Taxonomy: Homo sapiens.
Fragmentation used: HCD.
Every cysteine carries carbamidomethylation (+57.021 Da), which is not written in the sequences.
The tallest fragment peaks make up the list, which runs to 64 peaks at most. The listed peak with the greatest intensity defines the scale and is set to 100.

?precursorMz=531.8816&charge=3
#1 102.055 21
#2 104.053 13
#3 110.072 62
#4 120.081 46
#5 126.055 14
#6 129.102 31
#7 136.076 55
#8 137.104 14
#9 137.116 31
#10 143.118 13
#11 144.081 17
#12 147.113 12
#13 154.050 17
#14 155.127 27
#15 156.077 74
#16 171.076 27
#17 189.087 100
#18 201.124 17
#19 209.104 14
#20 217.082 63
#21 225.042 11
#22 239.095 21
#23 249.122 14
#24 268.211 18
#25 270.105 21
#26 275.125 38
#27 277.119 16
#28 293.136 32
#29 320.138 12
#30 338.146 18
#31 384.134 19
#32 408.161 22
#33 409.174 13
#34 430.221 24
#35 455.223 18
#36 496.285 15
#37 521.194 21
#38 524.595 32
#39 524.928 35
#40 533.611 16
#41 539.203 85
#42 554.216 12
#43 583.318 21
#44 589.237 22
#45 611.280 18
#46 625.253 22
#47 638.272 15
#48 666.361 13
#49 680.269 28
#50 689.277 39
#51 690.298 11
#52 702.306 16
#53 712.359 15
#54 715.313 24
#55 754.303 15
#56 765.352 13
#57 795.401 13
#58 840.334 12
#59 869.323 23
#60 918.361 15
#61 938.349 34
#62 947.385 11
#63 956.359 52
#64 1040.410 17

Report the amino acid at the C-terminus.
Histidine (H).

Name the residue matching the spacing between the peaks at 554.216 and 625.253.
The step is 71.037; alanine (A) has residue mass 71.037 and matches it.

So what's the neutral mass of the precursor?
Evaluating 3 × (m/z − 1.00728) gives 1592.623 Da.

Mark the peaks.
* 156.077 = y1
* 293.136 = y2
* 408.161 = y3
* 539.203 = y4
* 270.105 = y4^2+
* 638.272 = y5
* 840.334 = y7
* 1040.410 = y9
* 589.237 = y10^2+
* 689.277 = y12^2+
* 217.082 = b2
* 554.216 = b5
* 625.253 = b6
* 754.303 = b7
* 869.323 = b8
* 956.359 = b9
* 275.125 = y2-H2O
* 521.194 = y4-H2O
* 680.269 = y12-H2O^2+
* 938.349 = b9-H2O
* 189.087 = a2
* 209.104 = int(AH)
* 320.138 = int(EAH-H2O)
* 338.146 = int(EAH)
* 384.134 = int(MDH)
* 102.055 = immonium E
* 104.053 = immonium M
* 110.072 = immonium H

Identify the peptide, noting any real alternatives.
SEEAHAEDSVMDHH, 99%